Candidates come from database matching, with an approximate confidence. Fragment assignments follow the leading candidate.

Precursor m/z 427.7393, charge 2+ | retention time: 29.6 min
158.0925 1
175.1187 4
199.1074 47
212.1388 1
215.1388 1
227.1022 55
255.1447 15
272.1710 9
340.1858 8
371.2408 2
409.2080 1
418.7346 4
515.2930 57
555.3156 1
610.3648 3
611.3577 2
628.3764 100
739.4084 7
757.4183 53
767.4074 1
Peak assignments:
m/z 175.1187: y1
m/z 272.1710: y2
m/z 371.2408: y3
m/z 515.2930: y5
m/z 628.3764: y6
m/z 757.4183: y7
m/z 227.1022: b2
m/z 340.1858: b3
m/z 158.0925: y1-NH3
m/z 255.1447: y2-NH3
m/z 610.3648: y6-H2O
m/z 739.4084: y7-H2O
m/z 409.2080: b4-H2O
m/z 199.1074: a2
m/z 418.7346: prec-H2O 2+
Interpretation: PELSGVPR
Certainty: 0.99
Molecular formula: C37H63N11O12
Calculated mass: 853.4658 Da
Mass error: -2.0 ppm
Share of listed intensity explained: 98%
Bond coverage: 6 of 7
Source protein: Brevican core protein (BCAN, Q96GW7)
Residues: 572-579
Organism: Homo sapiens
Precursor neutral mass: 853.464 Da
Residues the ladder does not order: S4-G5

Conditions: The specimen is from Homo sapiens. Fragmentation = HCD.